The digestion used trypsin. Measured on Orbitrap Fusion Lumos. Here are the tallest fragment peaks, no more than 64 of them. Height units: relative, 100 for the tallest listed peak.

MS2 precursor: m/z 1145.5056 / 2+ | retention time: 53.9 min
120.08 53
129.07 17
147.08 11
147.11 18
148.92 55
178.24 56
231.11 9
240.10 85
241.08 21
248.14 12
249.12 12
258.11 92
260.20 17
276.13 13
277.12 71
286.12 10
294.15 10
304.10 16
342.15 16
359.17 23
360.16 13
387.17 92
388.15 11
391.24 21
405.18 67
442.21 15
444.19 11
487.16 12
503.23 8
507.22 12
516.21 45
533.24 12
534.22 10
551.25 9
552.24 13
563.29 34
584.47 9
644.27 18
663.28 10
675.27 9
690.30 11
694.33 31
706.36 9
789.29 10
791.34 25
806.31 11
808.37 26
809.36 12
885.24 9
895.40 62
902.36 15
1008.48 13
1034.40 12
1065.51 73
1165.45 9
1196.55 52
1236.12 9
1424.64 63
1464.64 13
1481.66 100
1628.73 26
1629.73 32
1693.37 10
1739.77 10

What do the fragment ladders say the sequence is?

The precursor ion (m/z 1145.5056, charge 2+) has a neutral mass of 2288.997 Da.

Take water plus a proton (19.018) as the start and read the y series from the C-terminus:
y1 147.11: +128.09 = K
y2 260.20: +113.09 = L/I
y3 391.24: +131.04 = M
y5 563.29: +172.05 = a gap, perhaps D + G
y6 694.33: +131.04 = M
y7 808.37: +114.04 = N
y8 895.40: +87.03 = S
y9 1008.48: +113.08 = L/I
y10 1065.51: +57.03 = G
y11 1196.55: +131.04 = M
y13 1424.64: +228.09 = a gap, perhaps M + P, or N + N
y14 1481.66: +57.02 = G
y15 1628.73: +147.07 = F
MH+ - last y ion: 661.27 = a gap of unknown composition

Series: b; read from: N-terminus; start: a proton (1.007):
b2 258.11: +257.10 = a gap, perhaps A + W, or C(+57.02) + P, or E + Q
b3 405.18: +147.07 = F
b4 534.22: +129.04 = E

Across the two ladders, b 534.22 to the complement of y 1628.73: 128.06 = Q

These steps get as far as [257.10]FEQFG[228.09]MGLSNM[172.05]MLK, leaving the gaps open. Mass does not tell L from I, so L stands for either.

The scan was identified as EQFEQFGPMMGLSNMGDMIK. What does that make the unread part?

257.10 = EQ (calculated 257.101)
228.09 = PM (calculated 228.093)
172.05 = GD (calculated 172.048)
The peptide's calculated mass is 2288.994 Da.

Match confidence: almost certain
Annotation: 147.11 y1, 260.20 y2, 391.24 y3, 563.29 y5, 694.33 y6, 808.37 y7, 895.40 y8, 1008.48 y9, 1065.51 y10, 1196.55 y11, 1424.64 y13, 1481.66 y14, 1628.73 y15, 258.11 b2, 405.18 b3, 534.22 b4, 1739.77 y16-NH3, 240.10 b2-H2O, 241.08 b2-NH3, 387.17 b3-H2O, 388.15 b3-NH3, 516.21 b4-H2O, 644.27 b5-H2O, 791.34 b6-H2O, 1464.64 b13-H2O, 248.14 int QF-CO, 249.12 int FE-CO, 276.13 int QF, 277.12 int FE, 286.12 int GPM, 304.10 int MGD, 533.24 int QFEQ, 120.08 imm(F), 1629.73 y15 iso1